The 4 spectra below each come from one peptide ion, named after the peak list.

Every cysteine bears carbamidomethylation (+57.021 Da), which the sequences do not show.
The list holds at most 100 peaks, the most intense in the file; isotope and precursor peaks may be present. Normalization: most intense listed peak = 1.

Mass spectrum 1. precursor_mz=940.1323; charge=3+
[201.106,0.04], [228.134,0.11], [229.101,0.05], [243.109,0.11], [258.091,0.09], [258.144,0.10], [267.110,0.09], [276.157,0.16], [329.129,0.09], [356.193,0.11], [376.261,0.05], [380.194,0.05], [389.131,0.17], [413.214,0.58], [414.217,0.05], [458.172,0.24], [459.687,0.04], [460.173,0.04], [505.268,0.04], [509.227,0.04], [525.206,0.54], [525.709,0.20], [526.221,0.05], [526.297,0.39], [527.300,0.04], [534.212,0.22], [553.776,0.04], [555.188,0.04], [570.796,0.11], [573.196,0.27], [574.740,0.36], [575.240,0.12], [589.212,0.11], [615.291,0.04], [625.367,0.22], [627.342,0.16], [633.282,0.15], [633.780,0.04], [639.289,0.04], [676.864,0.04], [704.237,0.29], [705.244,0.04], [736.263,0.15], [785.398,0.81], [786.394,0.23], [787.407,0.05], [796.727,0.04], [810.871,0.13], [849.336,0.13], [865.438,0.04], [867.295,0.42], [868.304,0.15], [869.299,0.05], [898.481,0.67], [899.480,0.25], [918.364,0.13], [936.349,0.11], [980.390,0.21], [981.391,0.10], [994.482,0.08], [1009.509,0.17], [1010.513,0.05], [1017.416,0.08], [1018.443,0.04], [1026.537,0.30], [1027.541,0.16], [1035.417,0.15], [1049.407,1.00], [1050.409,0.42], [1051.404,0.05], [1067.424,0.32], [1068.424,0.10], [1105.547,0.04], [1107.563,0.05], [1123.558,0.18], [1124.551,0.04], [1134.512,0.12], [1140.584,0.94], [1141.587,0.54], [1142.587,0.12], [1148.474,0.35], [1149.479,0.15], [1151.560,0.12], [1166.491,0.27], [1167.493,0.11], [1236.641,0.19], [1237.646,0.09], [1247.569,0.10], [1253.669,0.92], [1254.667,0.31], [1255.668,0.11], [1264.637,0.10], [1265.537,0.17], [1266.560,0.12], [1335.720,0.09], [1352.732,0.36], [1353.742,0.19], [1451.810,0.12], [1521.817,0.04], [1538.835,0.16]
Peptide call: KRM[Oxidation]PCAEDYLSVVLNQLCVLHEK 90%
Modified residues: oxidation on M3
Fragment ions:
228.134 LN internal
243.109 NQ internal
258.091 PC internal
258.144 y2-H2O+
267.110 HE internal
276.157 y2+
329.129 PCA internal
356.193 LNQ internal
380.194 LHE internal
413.214 y3+
414.217 y3+ isotope
458.172 PCAE internal
526.297 y4+
527.300 y4+ isotope
570.796 y9++
573.196 PCAED internal
625.367 y5+
627.342 y10++
676.864 y11++
736.263 PCAEDY internal
785.398 y6+
786.394 y6+ isotope
898.481 y7+
899.480 y7+ isotope
1009.509 y8-NH3+
1010.513 y8-NH3+ isotope
1026.537 y8+
1027.541 y8+ isotope
1123.558 y9-NH3+
1140.584 y9+
1141.587 y9+ isotope
1142.587 y9+ 2nd isotope
1236.641 y10-NH3+
1237.646 y10-NH3+ isotope
1253.669 y10+
1254.667 y10+ isotope
1255.668 y10+ 2nd isotope
1335.720 y11-NH3+
1352.732 y11+
1353.742 y11+ isotope
1451.810 y12+
1521.817 y13-NH3+
1538.835 y13+

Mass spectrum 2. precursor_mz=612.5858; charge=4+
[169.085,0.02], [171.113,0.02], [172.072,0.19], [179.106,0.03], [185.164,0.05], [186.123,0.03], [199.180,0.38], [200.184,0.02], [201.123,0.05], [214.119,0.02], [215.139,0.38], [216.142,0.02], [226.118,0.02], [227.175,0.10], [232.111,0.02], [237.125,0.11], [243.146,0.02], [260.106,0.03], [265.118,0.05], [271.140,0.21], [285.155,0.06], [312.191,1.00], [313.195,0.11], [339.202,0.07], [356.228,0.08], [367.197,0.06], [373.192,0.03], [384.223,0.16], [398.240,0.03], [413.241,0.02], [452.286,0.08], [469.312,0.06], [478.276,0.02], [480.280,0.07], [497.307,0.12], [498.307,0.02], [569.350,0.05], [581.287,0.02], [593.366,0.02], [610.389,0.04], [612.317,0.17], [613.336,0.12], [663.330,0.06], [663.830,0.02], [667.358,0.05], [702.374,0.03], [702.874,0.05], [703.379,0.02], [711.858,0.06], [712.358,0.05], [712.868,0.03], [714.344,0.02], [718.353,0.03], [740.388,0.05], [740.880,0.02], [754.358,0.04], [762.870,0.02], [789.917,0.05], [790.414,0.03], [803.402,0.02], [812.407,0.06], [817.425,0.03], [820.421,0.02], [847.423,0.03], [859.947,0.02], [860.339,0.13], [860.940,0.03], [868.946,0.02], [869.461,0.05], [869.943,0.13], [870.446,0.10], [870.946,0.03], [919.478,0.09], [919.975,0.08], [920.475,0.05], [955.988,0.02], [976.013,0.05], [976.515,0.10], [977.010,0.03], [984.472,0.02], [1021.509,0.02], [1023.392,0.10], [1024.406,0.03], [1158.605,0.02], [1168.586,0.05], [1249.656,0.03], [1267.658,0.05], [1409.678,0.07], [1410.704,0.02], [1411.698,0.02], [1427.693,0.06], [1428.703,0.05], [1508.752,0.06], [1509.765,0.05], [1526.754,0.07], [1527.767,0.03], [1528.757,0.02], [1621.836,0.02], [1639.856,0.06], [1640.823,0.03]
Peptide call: LLGNVLVCVLAHHFGKEFTPPV 99%
Modified residues: only the fixed ones
Fragment ions:
171.113 LG internal
172.072 GN internal
186.123 GK internal
199.180 a2+
200.184 a2+ isotope
214.119 NV internal
215.139 y2+
216.142 y2+ isotope
227.175 b2+
232.111 VC-CO internal
260.106 VC internal
271.140 GNV internal
285.155 LGN internal
312.191 y3+
313.195 y3+ isotope
373.192 LVC internal
384.223 LGNV internal
398.240 b4+
413.241 y4+
469.312 a5+
480.280 b5-NH3+
497.307 b5+
498.307 b5+ isotope
593.366 b6-NH3+
610.389 b6+
740.388 y13++
789.917 y14++
790.414 y14++ isotope
860.940 y15-H2O++
869.943 y15++
870.446 y15++ isotope
870.946 y15++ 2nd isotope
919.478 y16++
919.975 y16++ isotope
920.475 y16++ 2nd isotope
976.013 y17++
976.515 y17++ isotope
977.010 y17++ 2nd isotope
1158.605 y10+

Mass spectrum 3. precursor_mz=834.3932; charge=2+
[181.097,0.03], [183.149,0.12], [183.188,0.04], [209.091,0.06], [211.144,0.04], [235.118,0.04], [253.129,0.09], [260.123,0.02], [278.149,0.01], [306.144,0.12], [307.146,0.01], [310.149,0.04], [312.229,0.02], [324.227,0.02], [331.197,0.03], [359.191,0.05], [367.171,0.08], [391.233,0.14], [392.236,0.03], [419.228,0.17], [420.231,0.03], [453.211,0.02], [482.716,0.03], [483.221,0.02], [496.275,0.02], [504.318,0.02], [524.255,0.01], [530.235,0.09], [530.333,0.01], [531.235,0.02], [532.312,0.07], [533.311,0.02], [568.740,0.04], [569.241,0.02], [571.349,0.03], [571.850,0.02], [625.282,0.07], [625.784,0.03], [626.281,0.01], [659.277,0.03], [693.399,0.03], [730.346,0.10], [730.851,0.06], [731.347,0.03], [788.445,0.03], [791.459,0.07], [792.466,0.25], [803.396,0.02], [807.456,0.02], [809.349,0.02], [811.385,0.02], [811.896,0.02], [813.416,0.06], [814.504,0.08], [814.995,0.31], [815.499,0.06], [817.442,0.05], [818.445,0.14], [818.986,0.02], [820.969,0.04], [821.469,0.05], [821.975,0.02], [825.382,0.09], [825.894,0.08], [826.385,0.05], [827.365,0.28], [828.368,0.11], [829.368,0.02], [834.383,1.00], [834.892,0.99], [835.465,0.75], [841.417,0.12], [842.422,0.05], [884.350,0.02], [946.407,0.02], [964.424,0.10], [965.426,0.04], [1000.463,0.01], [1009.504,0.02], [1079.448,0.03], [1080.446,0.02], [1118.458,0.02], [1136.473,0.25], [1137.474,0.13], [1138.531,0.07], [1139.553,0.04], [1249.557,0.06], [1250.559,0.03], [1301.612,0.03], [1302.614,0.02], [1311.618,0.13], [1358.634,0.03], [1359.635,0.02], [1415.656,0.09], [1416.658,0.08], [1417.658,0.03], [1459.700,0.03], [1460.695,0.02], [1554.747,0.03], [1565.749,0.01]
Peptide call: [Gln->pyro-Glu]-QPPLLGDHPAEYGGPH 99%
Modified residues: cyclisation to pyroglutamate on the N-terminus
Fragment ions:
181.097 a2+
183.149 PL-CO internal
209.091 b2+
211.144 PL internal
235.118 y2-H2O+
253.129 y2+
278.149 a3+
306.144 b3+
307.146 b3+ isotope
310.149 y3+
324.227 PLL internal
367.171 y4+
391.233 a4+
392.236 a4+ isotope
419.228 b4+
420.231 b4+ isotope
482.716 y9++
483.221 y9++ isotope
496.275 PLLGD internal
504.318 a5+
530.235 y5+
531.235 y5+ isotope
532.312 b5+
533.311 b5+ isotope
568.740 y11++
569.241 y11++ isotope
625.282 y12++
625.784 y12++ isotope
626.281 y12++ 2nd isotope
659.277 y6+
730.346 y14++
730.851 y14++ isotope
731.347 y14++ 2nd isotope
809.349 y8-H2O+
825.382 parent-H2O++
827.365 y8+
828.368 y8+ isotope
829.368 y8+ 2nd isotope
841.417 b8+
842.422 b8+ isotope
946.407 y9-H2O+
964.424 y9+
965.426 y9+ isotope
1009.504 b10+
1079.448 y10+
1080.446 y10+ isotope
1118.458 y11-H2O+
1136.473 y11+
1137.474 y11+ isotope
1249.557 y12+
1250.559 y12+ isotope
1301.612 b12+
1302.614 b12+ isotope
1358.634 b13+
1359.635 b13+ isotope
1415.656 b14+
1416.658 b14+ isotope
1417.658 b14+ 2nd isotope
1459.700 y14+
1460.695 y14+ isotope

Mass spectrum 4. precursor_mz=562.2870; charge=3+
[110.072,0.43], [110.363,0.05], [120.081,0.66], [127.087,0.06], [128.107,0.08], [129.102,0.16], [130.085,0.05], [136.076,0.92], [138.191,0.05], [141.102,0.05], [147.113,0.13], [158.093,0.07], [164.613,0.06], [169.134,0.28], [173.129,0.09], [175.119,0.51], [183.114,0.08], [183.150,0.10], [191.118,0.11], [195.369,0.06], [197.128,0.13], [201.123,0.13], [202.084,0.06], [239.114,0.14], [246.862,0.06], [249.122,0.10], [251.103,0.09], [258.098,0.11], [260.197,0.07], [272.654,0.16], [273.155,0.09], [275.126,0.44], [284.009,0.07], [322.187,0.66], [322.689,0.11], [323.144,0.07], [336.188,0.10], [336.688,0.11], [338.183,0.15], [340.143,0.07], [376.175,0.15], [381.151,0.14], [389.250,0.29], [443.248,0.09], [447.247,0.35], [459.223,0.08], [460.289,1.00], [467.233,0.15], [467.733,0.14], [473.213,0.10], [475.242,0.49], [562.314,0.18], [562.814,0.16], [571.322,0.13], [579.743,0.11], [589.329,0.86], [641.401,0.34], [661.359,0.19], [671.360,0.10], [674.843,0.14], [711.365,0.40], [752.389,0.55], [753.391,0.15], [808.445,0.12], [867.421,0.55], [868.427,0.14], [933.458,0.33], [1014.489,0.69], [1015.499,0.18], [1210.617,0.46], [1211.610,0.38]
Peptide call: VTHHPVFDYEATLR 99%
Modified residues: none
Fragment ions:
110.072 imm(H)
120.081 imm(F)
136.076 imm(Y)
158.093 y1-NH3+
169.134 PV-CO internal
173.129 a2+
175.119 y1+
183.114 b2-H2O+
197.128 PV internal
201.123 b2+
239.114 TH internal
275.126 HH internal
336.188 b6++
338.183 b3+
376.175 THH internal
389.250 y3+
447.247 a4+
459.223 PVFD internal
460.289 y4+
467.233 b8++
467.733 b8++ isotope
475.242 b4+
571.322 y5-H2O+
589.329 y5+
671.360 b6+
752.389 y6+
753.391 y6+ isotope
867.421 y7+
868.427 y7+ isotope
933.458 b8+
1014.489 y8+
1015.499 y8+ isotope
1210.617 y10+
1211.610 y10+ isotope

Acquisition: Species: Homo sapiens. Spectra were acquired by HCD fragmentation.